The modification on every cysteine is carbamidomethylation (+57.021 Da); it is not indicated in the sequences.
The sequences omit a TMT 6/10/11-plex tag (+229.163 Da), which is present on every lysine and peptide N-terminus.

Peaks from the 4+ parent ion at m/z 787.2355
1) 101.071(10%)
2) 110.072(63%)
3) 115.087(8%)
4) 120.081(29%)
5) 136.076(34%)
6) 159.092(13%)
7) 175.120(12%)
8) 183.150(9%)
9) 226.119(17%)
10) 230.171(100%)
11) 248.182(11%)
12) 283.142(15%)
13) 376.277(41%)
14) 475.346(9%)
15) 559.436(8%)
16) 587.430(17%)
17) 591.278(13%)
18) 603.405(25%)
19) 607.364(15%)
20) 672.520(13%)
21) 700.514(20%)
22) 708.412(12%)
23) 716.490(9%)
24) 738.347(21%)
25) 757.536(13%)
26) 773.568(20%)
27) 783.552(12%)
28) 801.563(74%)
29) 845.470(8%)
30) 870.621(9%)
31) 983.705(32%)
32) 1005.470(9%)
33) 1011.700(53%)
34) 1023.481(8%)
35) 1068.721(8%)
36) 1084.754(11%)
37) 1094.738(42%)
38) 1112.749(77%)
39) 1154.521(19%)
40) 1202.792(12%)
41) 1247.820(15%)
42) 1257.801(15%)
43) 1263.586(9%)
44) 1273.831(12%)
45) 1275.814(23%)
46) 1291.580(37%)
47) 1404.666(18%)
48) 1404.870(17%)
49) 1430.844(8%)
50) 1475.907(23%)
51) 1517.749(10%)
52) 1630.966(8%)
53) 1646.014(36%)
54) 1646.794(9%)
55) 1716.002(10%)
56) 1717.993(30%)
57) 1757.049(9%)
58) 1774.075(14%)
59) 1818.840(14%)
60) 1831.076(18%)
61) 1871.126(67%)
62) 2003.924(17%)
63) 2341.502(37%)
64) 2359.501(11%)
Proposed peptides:
  KLTPITYPQGLAMAKEIGAVK, high
Molecular formula: C134[13C]16H253N29[15N]4O36S
Calculated mass: 3144.9120 Da
Precursor mass error: +0.3 ppm
Intensity explained: 63%
Bonds covered: 16 of 20
From protein: Ras-related C3 botulinum toxin substrate 1 (RAC1, P63000)
Organism: Homo sapiens
Annotated peaks:
376.277 → y1 +K
475.346 → y2 +V
603.405 → y4 +GA
716.490 → y5 +I
1202.792 → y7 +KE
1273.831 → y8 +A
1404.870 → y9 +M
1475.907 → y10 +A
1646.014 → y12 +GL
1774.075 → y13 +Q
1871.126 → y14 +P
587.430 → b1 +K
700.514 → b2 +L
801.563 → b3 +T
1011.700 → b5 +PI
1112.749 → b6 +T
1275.814 → b7 +Y
1757.049 → y13-NH3
783.552 → b3-H2O
1094.738 → b6-H2O
1257.801 → b7-H2O
559.436 → a1
672.520 → a2
773.568 → a3
983.705 → a5
1084.754 → a6
1247.820 → a7
226.119 → int. PQ
283.142 → int. PQG
101.071 → immonium Q
136.076 → immonium Y
230.171 → whole tag

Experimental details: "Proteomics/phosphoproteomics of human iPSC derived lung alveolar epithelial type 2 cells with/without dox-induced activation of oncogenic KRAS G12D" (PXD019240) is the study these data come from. The biological source of the sample is Homo sapiens. The digest was prepared with trypsin. Measured on Q Exactive HF-X. Processing: isotope clusters collapsed and converted to charge 1; other peaks left as measured.